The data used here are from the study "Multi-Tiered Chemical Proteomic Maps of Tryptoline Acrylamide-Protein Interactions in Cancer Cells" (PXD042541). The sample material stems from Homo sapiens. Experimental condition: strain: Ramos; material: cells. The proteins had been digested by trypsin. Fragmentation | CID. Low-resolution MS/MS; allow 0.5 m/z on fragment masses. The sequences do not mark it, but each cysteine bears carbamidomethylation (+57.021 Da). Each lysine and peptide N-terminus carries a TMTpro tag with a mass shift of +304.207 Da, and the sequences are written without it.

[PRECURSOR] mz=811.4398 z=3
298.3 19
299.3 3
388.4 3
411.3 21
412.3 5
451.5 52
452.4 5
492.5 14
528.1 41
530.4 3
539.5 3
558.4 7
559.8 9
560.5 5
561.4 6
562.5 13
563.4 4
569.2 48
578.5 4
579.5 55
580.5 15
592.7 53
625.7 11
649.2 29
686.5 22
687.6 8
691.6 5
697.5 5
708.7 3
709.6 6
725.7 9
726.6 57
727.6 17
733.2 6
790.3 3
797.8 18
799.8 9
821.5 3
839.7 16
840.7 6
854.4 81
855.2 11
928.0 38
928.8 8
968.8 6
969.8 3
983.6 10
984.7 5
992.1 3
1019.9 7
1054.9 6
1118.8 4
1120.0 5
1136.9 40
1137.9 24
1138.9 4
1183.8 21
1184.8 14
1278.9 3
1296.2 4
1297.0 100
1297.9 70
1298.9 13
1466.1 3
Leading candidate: SFWEEAELPAELFQK
How sure: 99%
Runners-up: none
Modifications: only the fixed ones
Molecular formula: C102[13C]14H172N20[15N]4O32
Calculated mass: 2431.2921 Da
Mass error: +2.3 ppm
Matched intensity: 79%
Cleavages seen: 11 of 14
Protein: DNA replication ATP-dependent helicase/nuclease DNA2 (DNA2, P51530)
Location: 14-28
Protein's organism: Homo sapiens
Fragment annotation: y1 451.5; y1 13C 452.4; b5 2+ 492.5; b6 2+ 528.1; b2 539.5; y2-H2O 561.4; y2-NH3 562.5; y2-NH3 13C 563.4; y7 2+ 569.2; y2 579.5; y2 13C 580.5; b7 2+ 592.7; y8 2+ 625.7; b8 2+ 649.2; y3-NH3 709.6; y10 2+ or b3 725.7; y3 726.6; y3 13C 727.6; b10 2+ 733.2; y11 2+ 790.3; b11 2+ 797.8; y4 839.7; y4 13C 840.7; b12 2+ or y12 2+ 854.4; y5 968.8; y5 13C 969.8; b5 983.6; b5 13C 984.7; b6 1054.9; y7-H2O 1118.8; y7 1136.9; y7 13C 1137.9; b7 1183.8; b7 13C 1184.8; b8 1297.0; b8 13C 1297.9